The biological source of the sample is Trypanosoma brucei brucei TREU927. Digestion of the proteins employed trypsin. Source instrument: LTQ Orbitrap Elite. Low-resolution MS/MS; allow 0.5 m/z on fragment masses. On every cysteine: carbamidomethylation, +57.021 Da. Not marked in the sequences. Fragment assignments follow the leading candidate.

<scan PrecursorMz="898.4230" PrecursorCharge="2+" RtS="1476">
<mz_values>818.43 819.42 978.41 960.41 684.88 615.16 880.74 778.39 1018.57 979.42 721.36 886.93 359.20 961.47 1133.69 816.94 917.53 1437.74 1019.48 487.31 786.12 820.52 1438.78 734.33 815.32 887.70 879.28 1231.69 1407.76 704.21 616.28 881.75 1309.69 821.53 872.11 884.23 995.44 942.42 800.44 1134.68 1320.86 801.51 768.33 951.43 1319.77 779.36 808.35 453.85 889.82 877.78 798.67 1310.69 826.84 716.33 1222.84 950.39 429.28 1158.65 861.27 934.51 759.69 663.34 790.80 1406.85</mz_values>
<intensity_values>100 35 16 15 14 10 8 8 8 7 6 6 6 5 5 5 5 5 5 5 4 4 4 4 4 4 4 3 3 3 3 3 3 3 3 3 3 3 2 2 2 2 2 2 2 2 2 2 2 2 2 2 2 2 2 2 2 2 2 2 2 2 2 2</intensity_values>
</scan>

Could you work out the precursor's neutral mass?
Evaluating 2 × (m/z − 1.00728) gives 1794.831 Da.

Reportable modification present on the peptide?
No, none to report.

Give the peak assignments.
[(359.20, "y3+ +PSR"), (487.31, "y4+ +Q"), (721.36, "y6+ +PH"), (818.43, "y7+ +P"), (917.53, "y8+ +V"), (1018.57, "y9+ +T"), (1133.69, "y10+ +D"), (1319.77, "y11+ +W"), (816.94, "y14++ +PES"), (663.34, "b5+"), (778.39, "b6+ +D"), (879.28, "b7+ +T"), (978.41, "b8+ +V"), (1309.69, "b11+ +PPH"), (1437.74, "b12+ +Q"), (800.44, "y7-H2O+"), (960.41, "b8-H2O+"), (779.36, "b6+ M+1"), (819.42, "y7+ M+1"), (961.47, "b8-H2O+ M+1"), (979.42, "b8+ M+1"), (1019.48, "y9+ M+1"), (1134.68, "y10+ M+1"), (1310.69, "b11+ M+1"), (1438.78, "b12+ M+1")]

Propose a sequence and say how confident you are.
YPESWDTVPPHQPSR
Assignment confidence: 99%

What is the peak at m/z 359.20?
Ion y3+ is the peak at m/z 359.20: the last 3 residues (PSR), charge 1+.

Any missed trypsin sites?
The peptide contains none.

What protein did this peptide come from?
Uncharacterized protein (Tb07.21H15.390, Q57XS1), residues 137 to 151.